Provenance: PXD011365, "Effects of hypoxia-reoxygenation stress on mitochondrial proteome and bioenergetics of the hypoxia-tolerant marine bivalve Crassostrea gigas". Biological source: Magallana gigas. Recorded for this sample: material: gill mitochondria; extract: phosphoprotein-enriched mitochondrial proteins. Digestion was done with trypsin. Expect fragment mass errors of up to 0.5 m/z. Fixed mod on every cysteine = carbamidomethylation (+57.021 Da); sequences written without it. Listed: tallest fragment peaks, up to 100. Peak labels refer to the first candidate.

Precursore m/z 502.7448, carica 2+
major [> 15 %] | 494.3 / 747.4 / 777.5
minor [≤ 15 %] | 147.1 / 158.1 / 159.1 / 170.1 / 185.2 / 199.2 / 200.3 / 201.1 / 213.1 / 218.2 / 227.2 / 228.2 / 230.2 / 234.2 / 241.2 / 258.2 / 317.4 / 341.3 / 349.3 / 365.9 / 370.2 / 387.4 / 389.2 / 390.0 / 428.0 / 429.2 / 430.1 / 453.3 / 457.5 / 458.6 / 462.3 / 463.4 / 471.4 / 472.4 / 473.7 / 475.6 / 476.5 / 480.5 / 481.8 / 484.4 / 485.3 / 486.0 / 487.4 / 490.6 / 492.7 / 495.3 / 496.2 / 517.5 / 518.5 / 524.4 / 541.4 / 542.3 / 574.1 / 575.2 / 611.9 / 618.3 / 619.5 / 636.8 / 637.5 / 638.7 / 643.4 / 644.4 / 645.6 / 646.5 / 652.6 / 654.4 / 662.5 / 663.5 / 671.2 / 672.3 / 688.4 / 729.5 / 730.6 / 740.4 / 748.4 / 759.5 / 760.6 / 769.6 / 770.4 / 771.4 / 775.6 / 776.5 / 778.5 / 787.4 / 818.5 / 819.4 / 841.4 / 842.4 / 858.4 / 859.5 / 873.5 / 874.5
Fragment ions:
y2 +AK	218.2
y3 +V	317.4
y5 +DW	618.3
y6 +E	747.4
y7 +A	818.5
b2 +WA	258.2
b3 +E	387.4
b7	858.4
a2	230.2
y5 iso1	619.5
y6 iso1	748.4
y7 iso1	819.4
b7 iso1	859.5
Likeliest peptide: WAEDWVAK
Confidence: 99%
Runners-up: none found
PTMs: none | Precursor mass error: -1.3 ppm | Share of listed intensity explained: 22% | Cleavages seen: 6 of 7 | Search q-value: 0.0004 | Protein: Transmembrane protein 143 (CGI_10010422, K1PYL5) | Protein positions: 383-390 | Organism: Magallana gigas